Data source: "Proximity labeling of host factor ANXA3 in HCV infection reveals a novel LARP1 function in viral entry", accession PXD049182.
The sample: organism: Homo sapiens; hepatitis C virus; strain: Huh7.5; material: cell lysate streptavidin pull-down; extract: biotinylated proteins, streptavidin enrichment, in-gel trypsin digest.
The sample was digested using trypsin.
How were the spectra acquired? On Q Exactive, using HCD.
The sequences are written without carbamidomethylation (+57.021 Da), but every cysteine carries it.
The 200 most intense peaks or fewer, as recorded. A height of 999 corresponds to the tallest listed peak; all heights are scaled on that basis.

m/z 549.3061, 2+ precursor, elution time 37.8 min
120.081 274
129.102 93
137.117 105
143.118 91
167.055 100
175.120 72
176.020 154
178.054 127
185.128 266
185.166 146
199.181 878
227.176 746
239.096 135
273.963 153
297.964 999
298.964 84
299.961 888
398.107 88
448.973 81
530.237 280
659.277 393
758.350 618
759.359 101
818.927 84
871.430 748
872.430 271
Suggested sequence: LIIVEGCQR[+10.0083] (confidence 99%)
Formula: C40[13C]6H82N10[15N]4O14S | Theoretical neutral mass: 1096.5938 Da | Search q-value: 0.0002 | Observed mass: 1096.598 Da
Labelled peaks:
m/z 185.128: y1
m/z 199.181: a2
m/z 227.176: b2
m/z 530.237: y4
m/z 659.277: y5
m/z 758.350: y6
m/z 759.359: y6 13C
m/z 871.430: y7
m/z 872.430: y7 13C